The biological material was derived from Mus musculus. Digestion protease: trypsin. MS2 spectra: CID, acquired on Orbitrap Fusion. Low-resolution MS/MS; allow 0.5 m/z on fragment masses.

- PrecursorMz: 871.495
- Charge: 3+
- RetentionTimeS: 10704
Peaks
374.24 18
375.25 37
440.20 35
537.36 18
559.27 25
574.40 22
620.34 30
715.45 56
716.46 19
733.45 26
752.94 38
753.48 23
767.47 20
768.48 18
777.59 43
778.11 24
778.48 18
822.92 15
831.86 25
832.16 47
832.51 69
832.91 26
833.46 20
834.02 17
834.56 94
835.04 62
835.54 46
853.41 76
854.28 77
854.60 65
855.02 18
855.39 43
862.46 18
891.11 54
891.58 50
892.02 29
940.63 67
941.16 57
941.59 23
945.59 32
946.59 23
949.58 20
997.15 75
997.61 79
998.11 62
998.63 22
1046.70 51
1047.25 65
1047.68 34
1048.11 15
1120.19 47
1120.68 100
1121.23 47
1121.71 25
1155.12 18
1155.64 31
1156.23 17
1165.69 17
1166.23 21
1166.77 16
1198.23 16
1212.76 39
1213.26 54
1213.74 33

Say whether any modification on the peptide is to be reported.
Yes. Modification list: an iTRAQ 8-plex tag on K15 and an iTRAQ 8-plex tag on K16.

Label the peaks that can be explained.
* 374.24 = b5
* 574.40 = y4²⁺
* 620.34 = b7
* 715.45 = y3
* 716.46 = y3 M+1
* 733.45 = b8 or b14²⁺
* 777.59 = b16³⁺
* 832.51 = b9
* 891.11 = y9²⁺
* 940.63 = y10²⁺
* 945.59 = b10
* 946.59 = b10 M+1
* 949.58 = b15²⁺
* 997.15 = y11²⁺
* 1046.70 = y12²⁺
* 1120.19 = y13²⁺
* 1155.64 = y14²⁺
* 1165.69 = b16²⁺
* 1212.76 = y16²⁺

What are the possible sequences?
GMGGAFVLVLYDEIK[+304.2054]K[+304.2054]YT
Certainty: 0.99
Alternatives: none

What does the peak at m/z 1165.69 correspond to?
The ion observed at m/z 1165.69 is b16²⁺. It represents the first 16 residues (GMGGAFVLVLYDEIKK), charge 2+.

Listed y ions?
y3, y4, y9, y10, y11, y12, y13, y14 and y16.

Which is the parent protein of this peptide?
ADP/ATP translocase 2 (Slc25a5, P51881), residues 281 to 298.